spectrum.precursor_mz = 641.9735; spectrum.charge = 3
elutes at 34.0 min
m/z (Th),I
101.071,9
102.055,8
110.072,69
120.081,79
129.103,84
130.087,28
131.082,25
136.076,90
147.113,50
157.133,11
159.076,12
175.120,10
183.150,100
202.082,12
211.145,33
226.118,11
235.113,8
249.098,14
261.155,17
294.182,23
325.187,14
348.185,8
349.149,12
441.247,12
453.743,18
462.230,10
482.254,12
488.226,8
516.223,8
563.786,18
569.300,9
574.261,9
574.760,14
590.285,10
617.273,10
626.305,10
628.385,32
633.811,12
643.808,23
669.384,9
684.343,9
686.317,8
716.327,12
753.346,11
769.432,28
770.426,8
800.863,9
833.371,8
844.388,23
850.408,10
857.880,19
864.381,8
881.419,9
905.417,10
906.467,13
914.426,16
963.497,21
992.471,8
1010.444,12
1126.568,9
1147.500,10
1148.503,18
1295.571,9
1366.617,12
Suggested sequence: PLNSFAFHEQYQNSNK 0.99
Modified residues: none
Formula: C86H122N24O27
Mass error: +3.9 ppm
Matched intensity: 58%
Species: Saccharomyces cerevisiae
Neutral mass: 1922.899 Da
Marked peaks: [(183.150, "a2"), (136.076, "imm(Y)"), (129.103, "y1-H2O"), (120.081, "imm(F)"), (110.072, "imm(H)"), (147.113, "y1"), (211.145, "b2"), (130.087, "y1-NH3"), (131.082, "y2++"), (261.155, "y2"), (325.187, "b3"), (202.082, "int. NS"), (349.149, "int. NSF"), (1010.444, "y8"), (753.346, "y6"), (1147.500, "y9"), (590.285, "y5"), (905.417, "y15-NH3++"), (462.230, "y4"), (101.071, "imm(Q)"), (881.419, "y7"), (574.261, "y9++"), (864.381, "y7-NH3"), (348.185, "y3"), (102.055, "imm(E)")]

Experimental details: Sample from Saccharomyces cerevisiae. Digestion protease: trypsin. Method used for fragmentation: HCD.